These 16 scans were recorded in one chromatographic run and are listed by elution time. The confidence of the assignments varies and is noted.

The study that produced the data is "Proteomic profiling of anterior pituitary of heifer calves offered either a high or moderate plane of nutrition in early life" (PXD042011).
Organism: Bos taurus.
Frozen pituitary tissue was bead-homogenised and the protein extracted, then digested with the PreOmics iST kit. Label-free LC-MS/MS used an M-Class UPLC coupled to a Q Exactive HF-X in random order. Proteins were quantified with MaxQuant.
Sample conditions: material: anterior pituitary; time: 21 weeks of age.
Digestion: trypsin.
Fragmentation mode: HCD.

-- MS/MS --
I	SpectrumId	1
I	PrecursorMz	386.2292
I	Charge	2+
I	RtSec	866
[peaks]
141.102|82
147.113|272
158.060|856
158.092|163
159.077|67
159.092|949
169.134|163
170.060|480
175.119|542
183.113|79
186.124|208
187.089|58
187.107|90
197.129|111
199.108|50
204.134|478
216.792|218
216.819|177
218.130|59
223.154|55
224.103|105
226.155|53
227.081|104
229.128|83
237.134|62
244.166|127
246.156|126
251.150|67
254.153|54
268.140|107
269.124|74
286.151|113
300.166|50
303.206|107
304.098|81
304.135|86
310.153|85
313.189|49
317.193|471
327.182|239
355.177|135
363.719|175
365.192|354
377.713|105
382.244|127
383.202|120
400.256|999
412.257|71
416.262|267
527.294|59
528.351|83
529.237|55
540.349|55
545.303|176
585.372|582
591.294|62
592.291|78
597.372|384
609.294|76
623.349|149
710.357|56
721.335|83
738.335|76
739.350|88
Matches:
* WGKPVGK	almost certain, 99%
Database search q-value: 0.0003
Protein: Pro-opiomelanocortin (POMC, P01190)
Location: 140-146
Observed mass: 770.444 Da
Matched peaks: 147.113: y1, 159.092: imm. W, 186.124: y2-H2O, 187.107: y2-NH3, 204.134: y2, 303.206: y3, 355.177: b3-NH3, 377.713: precursor-NH3 2+, 382.244: y4-H2O, 400.256: y4, 528.351: y5, 585.372: y6

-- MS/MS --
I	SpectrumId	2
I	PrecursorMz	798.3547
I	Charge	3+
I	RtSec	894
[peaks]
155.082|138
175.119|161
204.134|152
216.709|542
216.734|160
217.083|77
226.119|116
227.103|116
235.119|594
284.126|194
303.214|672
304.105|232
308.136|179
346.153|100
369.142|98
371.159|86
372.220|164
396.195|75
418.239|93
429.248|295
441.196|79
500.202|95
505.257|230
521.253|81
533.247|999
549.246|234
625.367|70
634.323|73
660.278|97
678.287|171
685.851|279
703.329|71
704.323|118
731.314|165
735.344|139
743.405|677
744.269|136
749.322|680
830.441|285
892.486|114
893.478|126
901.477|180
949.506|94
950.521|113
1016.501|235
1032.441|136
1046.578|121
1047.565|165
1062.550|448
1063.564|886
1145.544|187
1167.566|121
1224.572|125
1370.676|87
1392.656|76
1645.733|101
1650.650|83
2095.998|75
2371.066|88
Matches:
* HPEGQEAPGESEEDASPEVDKR	almost certain, 99%
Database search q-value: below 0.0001
Protein: Secretogranin-1 (CHGB, P23389)
Location: 239-260
Observed mass: 2392.042 Da
Matched peaks: 175.119: y1, 226.119: internal-APG, 235.119: b2, 284.126: internal-PEG, 303.214: y2, 346.153: b3-H2O, 371.159: internal-PGES, 418.239: y3, 441.196: internal-PEVD, 500.202: internal-PGESE, 549.246: b5, 660.278: b6-H2O, 678.287: b6, 731.314: b7-H2O, 743.405: y6, 749.322: b7, 830.441: y7, 901.477: y8, 1016.501: y9, 1032.441: b10, 1145.544: y10, 1650.650: b16

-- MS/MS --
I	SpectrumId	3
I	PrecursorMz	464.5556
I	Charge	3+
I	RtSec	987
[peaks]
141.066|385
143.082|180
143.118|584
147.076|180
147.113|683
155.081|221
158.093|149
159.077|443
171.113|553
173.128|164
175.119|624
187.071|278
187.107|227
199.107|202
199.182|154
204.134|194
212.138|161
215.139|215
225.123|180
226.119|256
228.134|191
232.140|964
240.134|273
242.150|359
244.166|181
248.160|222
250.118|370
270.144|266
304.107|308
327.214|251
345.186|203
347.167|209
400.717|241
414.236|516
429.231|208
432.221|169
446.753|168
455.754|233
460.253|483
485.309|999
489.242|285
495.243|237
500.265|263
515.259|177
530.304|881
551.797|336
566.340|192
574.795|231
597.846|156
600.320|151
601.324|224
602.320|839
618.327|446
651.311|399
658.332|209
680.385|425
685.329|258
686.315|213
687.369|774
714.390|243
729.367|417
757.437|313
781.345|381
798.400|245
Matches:
* LC(cam)RDC(cam)QVIDGR	almost certain, 99%
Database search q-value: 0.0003
Protein: Tubulin polymerization-promoting protein (TPPP, Q27957)
Location: 78-88
Observed mass: 1390.645 Da
Matched peaks: 158.093: y1-NH3, 175.119: y1, 232.140: y2, 347.167: y3, 460.253: y4, 687.369: y6

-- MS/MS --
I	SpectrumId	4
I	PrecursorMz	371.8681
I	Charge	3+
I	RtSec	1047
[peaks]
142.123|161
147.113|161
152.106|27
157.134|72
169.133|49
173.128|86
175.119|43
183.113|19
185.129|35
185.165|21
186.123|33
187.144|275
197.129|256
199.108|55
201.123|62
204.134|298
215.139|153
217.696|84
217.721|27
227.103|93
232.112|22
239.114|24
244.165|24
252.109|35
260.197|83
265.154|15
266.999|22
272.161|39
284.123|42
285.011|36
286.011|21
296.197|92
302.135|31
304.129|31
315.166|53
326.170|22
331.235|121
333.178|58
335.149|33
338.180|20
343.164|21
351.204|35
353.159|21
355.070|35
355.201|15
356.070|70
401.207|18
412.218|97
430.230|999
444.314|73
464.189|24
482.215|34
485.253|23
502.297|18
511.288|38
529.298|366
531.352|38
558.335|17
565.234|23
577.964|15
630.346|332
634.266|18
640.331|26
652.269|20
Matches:
* GGHTETSLALK	highly likely, 90%
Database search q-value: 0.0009
Protein: von Willebrand factor A domain-containing protein 2 (VWA2, A0AAA9SUQ2)
Location: 125-135
Observed mass: 1112.582 Da
Matched peaks: 147.113: y1, 252.109: b3, 260.197: y2, 331.235: y3, 335.149: b4-H2O, 353.159: b4, 444.314: y4, 464.189: b5-H2O, 531.352: y5, 565.234: b6-H2O, 652.269: b7-H2O

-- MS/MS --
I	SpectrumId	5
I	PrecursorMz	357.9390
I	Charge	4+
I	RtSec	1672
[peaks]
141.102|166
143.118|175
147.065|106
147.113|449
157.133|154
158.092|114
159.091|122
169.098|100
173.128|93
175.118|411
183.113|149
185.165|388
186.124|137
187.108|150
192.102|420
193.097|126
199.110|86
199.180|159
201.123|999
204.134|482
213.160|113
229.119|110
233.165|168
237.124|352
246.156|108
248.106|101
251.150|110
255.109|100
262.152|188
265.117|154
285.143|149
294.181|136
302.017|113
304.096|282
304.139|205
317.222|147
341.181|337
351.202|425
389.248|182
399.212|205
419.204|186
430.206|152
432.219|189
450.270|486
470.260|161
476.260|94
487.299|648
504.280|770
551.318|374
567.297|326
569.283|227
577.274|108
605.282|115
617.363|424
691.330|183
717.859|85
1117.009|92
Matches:
* DRTGFAVIHDAAR	highly likely, 90%
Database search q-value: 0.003
Protein: Cyclin-dependent kinase 4 inhibitor C (CDKN2C, A7MBB9)
Location: 67-79
Observed mass: 1427.727 Da
Matched peaks: 158.092: y1-NH3, 175.118: y1, 246.156: y2, 255.109: b2-NH3, 285.143: y5 2+, 430.206: b4, 432.219: y4, 569.283: y5, 577.274: b5

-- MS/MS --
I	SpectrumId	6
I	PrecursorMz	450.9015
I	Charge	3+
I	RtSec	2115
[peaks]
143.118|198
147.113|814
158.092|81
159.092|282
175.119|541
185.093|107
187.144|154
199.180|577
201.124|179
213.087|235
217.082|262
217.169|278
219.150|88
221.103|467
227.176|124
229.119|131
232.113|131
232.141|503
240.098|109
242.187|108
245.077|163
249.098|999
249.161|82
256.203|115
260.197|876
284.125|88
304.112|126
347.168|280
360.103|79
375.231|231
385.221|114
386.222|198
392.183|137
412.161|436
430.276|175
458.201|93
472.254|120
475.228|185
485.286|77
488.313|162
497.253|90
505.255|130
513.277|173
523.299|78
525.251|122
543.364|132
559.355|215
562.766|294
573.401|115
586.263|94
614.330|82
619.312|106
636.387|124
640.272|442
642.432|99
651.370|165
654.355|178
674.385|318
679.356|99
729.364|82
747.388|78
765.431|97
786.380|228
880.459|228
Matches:
* LLDEDEIRGYK	almost certain, 99%
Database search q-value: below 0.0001
Protein: 17S U2 SnRNP complex component HTATSF1 (HTATSF1, A0A3Q1ML81)
Location: 200-210
Observed mass: 1349.683 Da
Matched peaks: 147.113: y1, 199.180: a2, 227.176: b2, 505.255: y8 2+, 523.299: y4, 562.766: y9 2+, 586.263: b5, 619.312: y10 2+, 636.387: y5, 765.431: y6, 880.459: y7

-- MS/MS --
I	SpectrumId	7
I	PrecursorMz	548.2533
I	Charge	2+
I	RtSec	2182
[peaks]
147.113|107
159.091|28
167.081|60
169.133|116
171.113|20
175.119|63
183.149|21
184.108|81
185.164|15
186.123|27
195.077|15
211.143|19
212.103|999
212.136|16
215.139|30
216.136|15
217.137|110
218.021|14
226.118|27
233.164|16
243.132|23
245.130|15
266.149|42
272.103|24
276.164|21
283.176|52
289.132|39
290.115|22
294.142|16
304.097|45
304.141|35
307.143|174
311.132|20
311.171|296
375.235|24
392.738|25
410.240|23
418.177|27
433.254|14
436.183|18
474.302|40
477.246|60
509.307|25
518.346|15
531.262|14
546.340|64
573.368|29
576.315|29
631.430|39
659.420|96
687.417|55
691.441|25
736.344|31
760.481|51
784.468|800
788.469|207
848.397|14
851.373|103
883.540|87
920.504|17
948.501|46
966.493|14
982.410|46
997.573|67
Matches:
* IMDC(cam)VGC(cam)LK	about even, 55%
* IMDC(cam)VGLC(cam)K	less likely, 30%
The peaks leave doubt about the order of one residue pair.
Observed mass: 1094.492 Da
Matched peaks for the leading candidate: 147.113: y1, 217.137: a2, 245.130: b2, 477.246: y4, 576.315: y5, 736.344: y6, 851.373: y7, 982.410: y8

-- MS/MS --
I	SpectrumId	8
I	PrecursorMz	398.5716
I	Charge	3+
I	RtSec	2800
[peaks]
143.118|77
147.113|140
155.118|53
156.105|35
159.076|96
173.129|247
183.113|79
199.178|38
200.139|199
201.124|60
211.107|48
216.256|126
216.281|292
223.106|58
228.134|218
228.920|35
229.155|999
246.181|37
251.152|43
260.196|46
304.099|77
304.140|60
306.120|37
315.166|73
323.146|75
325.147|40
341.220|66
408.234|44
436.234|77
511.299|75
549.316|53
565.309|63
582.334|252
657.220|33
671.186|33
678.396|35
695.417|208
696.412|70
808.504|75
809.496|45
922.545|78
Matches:
* ASINLLANHLK	almost certain, 99%
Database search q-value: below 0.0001
Protein: Adenine phosphoribosyltransferase (APRT, Q56JW4)
Location: 41-51
Observed mass: 1192.693 Da
Matched peaks: 147.113: y1, 159.076: b2, 260.196: y2, 315.166: internal-SIN, 323.146: internal-ANH, 341.220: internal-INL, 511.299: y4, 565.309: y5-NH3, 582.334: y5, 678.396: y6-NH3, 695.417: y6, 808.504: y7, 922.545: y8

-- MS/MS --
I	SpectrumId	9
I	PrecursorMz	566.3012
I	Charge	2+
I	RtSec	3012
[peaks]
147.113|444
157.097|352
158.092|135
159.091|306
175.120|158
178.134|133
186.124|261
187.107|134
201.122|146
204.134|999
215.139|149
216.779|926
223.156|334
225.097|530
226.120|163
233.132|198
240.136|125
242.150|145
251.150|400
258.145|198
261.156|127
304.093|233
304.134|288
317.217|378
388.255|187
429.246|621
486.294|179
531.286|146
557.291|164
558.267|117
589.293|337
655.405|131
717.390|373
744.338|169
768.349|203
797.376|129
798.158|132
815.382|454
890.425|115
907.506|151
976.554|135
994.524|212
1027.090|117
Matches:
* HSGYLWAIGK	almost certain, 99%
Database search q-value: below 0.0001
Protein: Calcium dependent secretion activator (CADPS, A0A3Q1M9W5)
Location: 525-534
Observed mass: 1130.588 Da
Matched peaks: 147.113: y1, 159.091: imm. W, 186.124: y2-H2O, 187.107: y2-NH3, 204.134: y2, 225.097: b2, 242.150: internal-AIG, 317.217: y3, 388.255: y4, 557.291: precursor-H2O 2+, 558.267: b5, 744.338: b6, 797.376: b7-H2O, 815.382: b7, 907.506: y8, 994.524: y9

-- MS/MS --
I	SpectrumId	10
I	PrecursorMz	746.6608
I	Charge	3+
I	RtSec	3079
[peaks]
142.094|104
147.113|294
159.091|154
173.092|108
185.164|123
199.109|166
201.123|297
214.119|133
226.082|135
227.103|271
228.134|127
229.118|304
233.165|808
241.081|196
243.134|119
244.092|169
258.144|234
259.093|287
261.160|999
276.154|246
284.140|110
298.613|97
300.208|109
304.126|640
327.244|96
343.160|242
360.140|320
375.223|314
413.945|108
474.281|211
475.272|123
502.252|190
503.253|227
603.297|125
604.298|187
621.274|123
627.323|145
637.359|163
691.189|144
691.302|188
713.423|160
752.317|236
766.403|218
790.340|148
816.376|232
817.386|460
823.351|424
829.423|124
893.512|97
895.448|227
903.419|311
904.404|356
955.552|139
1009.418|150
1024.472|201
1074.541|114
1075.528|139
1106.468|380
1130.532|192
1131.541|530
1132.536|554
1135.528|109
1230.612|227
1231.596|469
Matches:
* VENPGTYQQDPWAMTDEEK	almost certain, 99%
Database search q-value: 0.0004
Protein: AH receptor-interacting protein (AIP, Q7YRC1)
Location: 157-175
Observed mass: 2236.961 Da
Matched peaks: 147.113: y1, 159.091: imm. W, 201.123: a2, 229.118: b2, 258.144: y2-H2O, 276.154: y2, 343.160: b3, 621.274: y5, 752.317: y6, 823.351: y7, 1009.418: y8, 1106.468: y9

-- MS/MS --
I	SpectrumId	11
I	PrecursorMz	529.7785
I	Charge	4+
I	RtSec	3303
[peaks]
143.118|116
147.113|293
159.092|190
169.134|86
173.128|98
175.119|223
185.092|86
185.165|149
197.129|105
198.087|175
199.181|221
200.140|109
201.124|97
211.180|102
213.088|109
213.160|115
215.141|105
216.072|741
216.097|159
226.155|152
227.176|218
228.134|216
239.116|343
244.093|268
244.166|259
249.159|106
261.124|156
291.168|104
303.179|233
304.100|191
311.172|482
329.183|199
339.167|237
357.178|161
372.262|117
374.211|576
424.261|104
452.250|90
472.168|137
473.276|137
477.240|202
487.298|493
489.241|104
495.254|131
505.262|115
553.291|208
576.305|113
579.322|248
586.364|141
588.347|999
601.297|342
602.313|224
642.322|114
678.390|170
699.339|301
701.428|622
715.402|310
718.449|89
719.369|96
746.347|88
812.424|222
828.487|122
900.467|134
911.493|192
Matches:
* LPYLVELSPDGSDSRDKPK	almost certain, 99%
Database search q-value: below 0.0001
Protein: Afadin (AFDN, A0A3Q1M9W3)
Location: 385-403
Observed mass: 2115.085 Da
Matched peaks: 147.113: y1, 226.155: y2-H2O, 244.166: y2, 372.262: y3, 374.211: b3, 472.168: internal-PDGSD, 473.276: internal-PYLV, 487.298: b4, 495.254: y9 2+, 586.364: b5, 601.297: y11 2+, 715.402: b6, 828.487: b7

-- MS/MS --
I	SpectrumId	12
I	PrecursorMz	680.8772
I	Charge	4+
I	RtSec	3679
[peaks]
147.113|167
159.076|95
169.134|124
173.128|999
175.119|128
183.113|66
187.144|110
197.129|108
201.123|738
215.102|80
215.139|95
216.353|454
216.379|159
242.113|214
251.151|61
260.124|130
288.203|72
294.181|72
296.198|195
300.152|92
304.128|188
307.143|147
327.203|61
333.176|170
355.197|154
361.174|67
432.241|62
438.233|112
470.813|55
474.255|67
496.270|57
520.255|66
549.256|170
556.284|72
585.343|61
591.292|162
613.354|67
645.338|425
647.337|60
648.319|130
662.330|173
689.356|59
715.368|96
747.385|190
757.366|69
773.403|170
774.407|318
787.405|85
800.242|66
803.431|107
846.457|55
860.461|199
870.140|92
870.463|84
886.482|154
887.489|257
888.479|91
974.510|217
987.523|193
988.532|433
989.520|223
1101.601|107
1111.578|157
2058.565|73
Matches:
* ISISDVDNKKPVVTIHNLVVSEGEK	highly likely, 90%
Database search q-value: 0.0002
Protein: FRAS1-related extracellular matrix protein 2 (FREM2, F1MFH3)
Location: 1524-1548
Observed mass: 2719.480 Da
Matched peaks: 147.113: y1, 173.128: a2, 183.113: b2-H2O, 201.123: b2, 296.198: b3-H2O, 327.203: internal-NLV, 333.176: y3, 549.256: y5, 556.284: y10 2+, 648.319: y6, 747.385: y7, 860.461: y8, 974.510: y9, 1111.578: y10

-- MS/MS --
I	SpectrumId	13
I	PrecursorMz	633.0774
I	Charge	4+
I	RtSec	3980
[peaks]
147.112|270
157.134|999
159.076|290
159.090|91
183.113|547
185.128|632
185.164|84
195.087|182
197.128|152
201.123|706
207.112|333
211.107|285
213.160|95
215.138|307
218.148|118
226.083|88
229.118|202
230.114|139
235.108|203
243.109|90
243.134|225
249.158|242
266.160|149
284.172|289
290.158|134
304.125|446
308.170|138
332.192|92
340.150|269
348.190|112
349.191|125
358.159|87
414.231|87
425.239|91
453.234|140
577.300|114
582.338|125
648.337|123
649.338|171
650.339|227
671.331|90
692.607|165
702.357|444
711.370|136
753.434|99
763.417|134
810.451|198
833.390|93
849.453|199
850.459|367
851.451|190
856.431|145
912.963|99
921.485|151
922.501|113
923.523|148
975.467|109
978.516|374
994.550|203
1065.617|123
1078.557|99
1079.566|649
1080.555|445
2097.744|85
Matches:
* EVELAYLEQLHGQHEAWLVHK	highly likely, 90%
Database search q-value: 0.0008
Protein: Deoxyguanosine kinase (DGUOK, A0AAA9SB42)
Location: 244-264
Observed mass: 2528.280 Da
Matched peaks: 147.112: y1, 159.090: imm. W, 201.123: a2, 211.107: b2-H2O, 229.118: b2, 266.160: y2-H2O, 284.172: y2, 340.150: b3-H2O, 358.159: b3, 453.234: b4-H2O, 671.331: y11 2+, 753.434: y6, 856.431: y14 2+, 912.963: y15 2+
Further peaks fit a co-eluting peptide: HGLPPAEMAALVEHINAK (3+), giving 195.087: b2, 218.148: y2, 308.170: b3, 332.192: y3, 702.357: b7, 711.370: y6, 833.390: b8, 923.523: y8, 975.467: b10

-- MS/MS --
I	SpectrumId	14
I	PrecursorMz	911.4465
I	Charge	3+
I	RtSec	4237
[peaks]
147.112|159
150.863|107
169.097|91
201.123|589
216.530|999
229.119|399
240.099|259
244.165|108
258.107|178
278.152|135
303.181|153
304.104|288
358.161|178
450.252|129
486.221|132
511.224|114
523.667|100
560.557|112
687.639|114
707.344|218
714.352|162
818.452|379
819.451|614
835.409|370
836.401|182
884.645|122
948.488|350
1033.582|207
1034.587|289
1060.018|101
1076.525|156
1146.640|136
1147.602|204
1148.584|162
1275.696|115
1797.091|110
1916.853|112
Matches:
* DLEQQSEQQRETLAQLQQEFQR	highly likely, 90%
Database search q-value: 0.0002
Protein: Prefoldin subunit 6 (PFDN6, Q17Q89)
Location: 96-117
Observed mass: 2731.318 Da
Matched peaks: 201.123: a2, 229.119: b2, 303.181: y2, 358.161: b3, 450.252: y3, 486.221: b4, 707.344: y5, 835.409: y6, 948.488: y7, 1060.018: y17 2+, 1147.602: y9

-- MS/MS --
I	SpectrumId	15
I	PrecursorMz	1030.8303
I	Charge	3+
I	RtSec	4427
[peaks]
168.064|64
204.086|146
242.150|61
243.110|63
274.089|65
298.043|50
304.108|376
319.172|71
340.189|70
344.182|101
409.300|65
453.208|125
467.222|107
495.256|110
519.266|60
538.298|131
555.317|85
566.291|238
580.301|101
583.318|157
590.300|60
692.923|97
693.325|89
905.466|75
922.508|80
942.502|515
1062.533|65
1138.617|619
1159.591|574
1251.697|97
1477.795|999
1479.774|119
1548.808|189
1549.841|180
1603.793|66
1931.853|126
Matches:
* LQTNWDRAEGENEFQIPGISGSASDQLK	about even, 60%
Observed mass: 3089.469 Da
Matched peaks: 242.150: b2, 580.301: y12 2+, 1062.533: y11, 1159.591: y12, 1931.853: b16
Further peaks fit a co-eluting peptide: GIVNGAAPELPVPTSGPLAGSR (2+), giving 319.172: y3, 583.318: b7, 942.502: y10, 1138.617: y12, 1251.697: y13, 1477.795: y15

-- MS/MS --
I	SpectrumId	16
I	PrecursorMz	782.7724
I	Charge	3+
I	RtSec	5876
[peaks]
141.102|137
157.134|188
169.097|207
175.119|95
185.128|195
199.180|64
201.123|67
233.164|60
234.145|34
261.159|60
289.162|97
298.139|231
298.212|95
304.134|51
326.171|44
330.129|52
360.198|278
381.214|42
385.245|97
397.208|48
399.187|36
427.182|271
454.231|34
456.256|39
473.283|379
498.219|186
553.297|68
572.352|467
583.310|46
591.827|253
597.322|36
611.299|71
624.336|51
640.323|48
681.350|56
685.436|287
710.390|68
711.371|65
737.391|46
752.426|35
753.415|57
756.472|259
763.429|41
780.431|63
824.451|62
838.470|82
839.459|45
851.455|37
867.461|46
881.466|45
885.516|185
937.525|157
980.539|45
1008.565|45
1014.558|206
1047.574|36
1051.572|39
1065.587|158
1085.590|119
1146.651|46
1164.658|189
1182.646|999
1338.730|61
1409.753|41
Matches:
* ALLSPDLAGVAGVPAEEAIVLANR	almost certain, 99%
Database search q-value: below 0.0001
Protein: FRAS1-related extracellular matrix protein 2 (FREM2, F1MFH3)
Location: 54-77
Observed mass: 2345.295 Da
Matched peaks: 141.102: internal-PA-CO, 157.134: a2, 169.097: internal-PA, 175.119: y1, 185.128: b2, 201.123: internal-LS, 289.162: y2, 298.139: internal-PAE, 298.212: b3, 326.171: internal-PDL, 330.129: internal-AEE, 360.198: y3, 385.245: b4, 397.208: internal-PDLA, 427.182: internal-PAEE, 454.231: internal-PDLAG, 456.256: y4-NH3, 473.283: y4, 498.219: internal-PAEEA, 553.297: internal-PDLAGV, 572.352: y5, 583.310: y11-NH3 2+, 591.827: y11 2+, 597.322: b6, 611.299: internal-PAEEAI, 685.436: y6, 756.472: y7, 763.429: b8-H2O, 838.470: b9, 885.516: y8, 1008.565: b11, 1014.558: y9, 1047.574: b12-H2O, 1065.587: b12, 1085.590: y10, 1146.651: b13-H2O, 1164.658: b13, 1182.646: y11, 1338.730: y13